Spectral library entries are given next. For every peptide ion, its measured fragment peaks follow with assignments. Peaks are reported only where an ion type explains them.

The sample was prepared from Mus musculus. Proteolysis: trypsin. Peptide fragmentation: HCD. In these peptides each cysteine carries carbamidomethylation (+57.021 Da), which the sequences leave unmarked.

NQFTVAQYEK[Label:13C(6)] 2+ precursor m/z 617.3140
```text
101.071|23 "immonium Q"
120.081|52 "immonium F"
135.122|41 "y1-H2O"
136.076|51 "immonium Y"
136.107|28 "y1-NH3"
153.133|55 "y1"
173.129|20 "TV-CO internal"
200.103|49 "AQ internal"
201.124|26 "TV internal"
215.114|14 "a2"
226.082|100 "b2-NH3"
243.109|100 "b2"
264.165|29 "y2-H2O"
282.176|25 "y2"
293.114|18 "YE internal"
299.172|18 "VAQ internal"
363.166|16 "AQY internal"
390.178|25 "b3"
421.172|12 "QYE internal"
445.239|63 "y3"
555.286|12 "y4-H2O"
556.274|22 "y4-NH3"
573.297|20 "y4"
644.334|93 "y5"
743.404|32 "y6"
844.451|59 "y7"
991.519|43 "y8"
```
P(correct): 99%

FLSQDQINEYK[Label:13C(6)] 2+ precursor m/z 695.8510
```text
101.071|8 "immonium Q"
120.081|100 "immonium F"
135.122|10 "y1-H2O"
136.076|26 "immonium Y"
136.107|11 "y1-NH3"
153.133|15 "y1"
173.129|5 "LS-CO internal"
201.123|7 "LS internal"
216.098|13 "SQ internal"
233.165|77 "a2"
244.093|20 "QD internal"
261.160|17 "b2"
316.196|15 "y2"
331.125|6 "SQD internal"
357.177|7 "DQI internal"
407.155|3 "NEY internal"
427.228|3 "y3-H2O"
459.183|6 "SQDQ internal"
559.280|16 "y4"
672.365|6 "y5"
800.422|5 "y6"
915.451|12 "y7"
1130.541|14 "y9"
```
P(correct): 99%

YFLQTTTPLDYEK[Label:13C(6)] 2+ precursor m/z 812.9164
```text
120.081|28 "immonium F"
135.123|4 "y1-H2O"
136.076|54 "immonium Y"
136.107|3 "y1-NH3"
153.134|6 "y1"
212.103|3 "QT-H2O internal"
230.114|4 "QT internal"
233.167|4 "FL-CO internal"
242.151|13 "LQ internal"
251.102|4 "DY-CO internal"
261.162|3 "FL internal"
264.166|4 "y2-H2O"
279.099|3 "DY internal"
283.145|100 "a2"
311.140|63 "b2"
326.172|30 "PLD internal"
343.198|3 "LQT internal"
424.224|5 "b3"
427.219|3 "TPLD internal"
445.240|25 "y3"
489.238|10 "PLDY internal"
560.267|15 "y4"
618.280|11 "PLDYE internal"
770.404|60 "y6"
871.457|12 "y7"
972.495|13 "y8"
1073.550|19 "y9"
```
P(correct): 99%

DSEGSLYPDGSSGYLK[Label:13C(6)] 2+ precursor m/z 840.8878
```text
102.056|10 "immonium E"
136.076|16 "immonium Y"
136.106|9 "y1-NH3"
153.133|13 "y1"
185.056|14 "b2-H2O"
203.067|12 "b2"
213.087|8 "PD internal"
274.103|12 "SEG internal"
314.098|13 "b3-H2O"
371.121|10 "b4-H2O"
458.152|13 "b5-H2O"
486.301|10 "y4"
573.335|9 "y5"
717.387|38 "y7"
832.417|11 "y8"
929.466|100 "y9"
1092.526|51 "y10"
1205.610|9 "y11"
```
P(correct): 99%

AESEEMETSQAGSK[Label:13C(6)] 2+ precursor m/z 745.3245
```text
102.056|53 "immonium E"
104.054|7 "immonium M"
135.122|21 "y1-H2O"
153.133|11 "y1"
171.077|11 "TS-H2O internal"
173.092|100 "a2"
189.087|53 "TS internal"
199.072|29 "ES-H2O internal"
201.087|96 "b2"
216.099|18 "SQ internal"
217.082|83 "ES internal"
240.165|7 "y2"
259.092|20 "EE internal"
261.090|10 "EM internal"
270.109|35 "b3-H2O"
288.120|24 "b3"
297.187|54 "y3"
328.114|8 "ESE-H2O internal"
346.125|46 "ESE internal"
350.212|7 "y4-H2O"
368.224|64 "y4"
399.151|10 "b4-H2O"
478.270|8 "y5-H2O"
479.255|19 "y5-NH3"
496.282|10 "y5"
583.314|45 "y6"
666.350|7 "y7-H2O"
684.363|63 "y7"
795.392|9 "y8-H2O"
813.406|55 "y8"
926.435|8 "y9-H2O"
944.446|77 "y9"
1055.482|10 "y10-H2O"
1073.484|36 "y10"
1289.564|10 "y12"
```
P(correct): 99%

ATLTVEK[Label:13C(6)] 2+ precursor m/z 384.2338
```text
102.055|7 "immonium E"
135.123|55 "y1-H2O"
136.106|36 "y1-NH3"
145.097|100 "a2"
153.133|71 "y1"
155.082|14 "b2-H2O"
173.092|59 "b2"
173.129|42 "TV-CO internal"
187.144|71 "TL-CO internal"
197.129|41 "TL-H2O internal"
201.124|39 "TV internal"
215.139|39 "TL internal"
229.119|15 "VE internal"
264.165|88 "y2-H2O"
268.166|6 "b3-H2O"
282.176|86 "y2"
298.177|8 "TLT-H2O internal"
316.186|6 "TLT internal"
330.166|7 "TVE internal"
381.244|41 "y3"
443.252|4 "LTVE internal"
482.292|96 "y4"
577.366|13 "y5-H2O"
595.375|67 "y5"
696.421|17 "y6"
```
P(correct): 99%